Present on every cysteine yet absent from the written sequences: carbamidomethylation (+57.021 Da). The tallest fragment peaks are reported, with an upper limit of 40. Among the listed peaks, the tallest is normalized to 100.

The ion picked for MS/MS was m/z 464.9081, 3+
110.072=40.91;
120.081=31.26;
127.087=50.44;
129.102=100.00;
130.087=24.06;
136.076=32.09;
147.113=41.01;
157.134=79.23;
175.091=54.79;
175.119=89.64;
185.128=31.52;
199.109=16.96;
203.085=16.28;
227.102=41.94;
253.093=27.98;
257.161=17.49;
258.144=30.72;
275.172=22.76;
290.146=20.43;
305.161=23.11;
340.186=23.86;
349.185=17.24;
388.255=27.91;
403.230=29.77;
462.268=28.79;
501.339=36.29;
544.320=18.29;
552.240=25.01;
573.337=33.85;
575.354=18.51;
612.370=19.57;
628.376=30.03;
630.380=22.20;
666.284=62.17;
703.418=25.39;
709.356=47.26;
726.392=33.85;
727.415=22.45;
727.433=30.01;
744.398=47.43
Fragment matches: 110.072 (H immonium) | 129.102 (y1-H2O+) | 130.087 (y1-NH3+) | 147.113 (y1+) | 257.161 (y2-H2O+) | 258.144 (y2-NH3+) | 275.172 (y2+) | 340.186 (int. PEI) | 388.255 (y3+) | 501.339 (y4+) | 552.240 (b5+) | 612.370 (y5-H2O+) | 630.380 (y5+) | 666.284 (b6+) | 727.433 (y6+)
Possible peptides:
* IDHDANPEIIQK, confident, 99%
PTMs: none | Chemical formula: C60H97N17O21 | Precursor error: -1.5 ppm | Intensity explained: 38% | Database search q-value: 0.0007 | Protein match: Thioredoxin domain-containing protein (BRADI_5g26060v3, I1J3B6) | Location: 122-133 | Species: Brachypodium distachyon | Precursor neutral mass: 1391.702 Da | Order not fixed by the main ion series: I1-A5

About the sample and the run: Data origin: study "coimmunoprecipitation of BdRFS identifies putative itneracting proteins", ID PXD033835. This sample is of Brachypodium distachyon origin. Sample details: material: leaf; health: healthy; extract: co-immunoprecipitation eluate, in-gel trypsin digest. Protein cleavage by trypsin. Measured on Q Exactive HF. These are deconvoluted peaks, so an ion of higher charge, the precursor included, can appear at its 1+ m/z.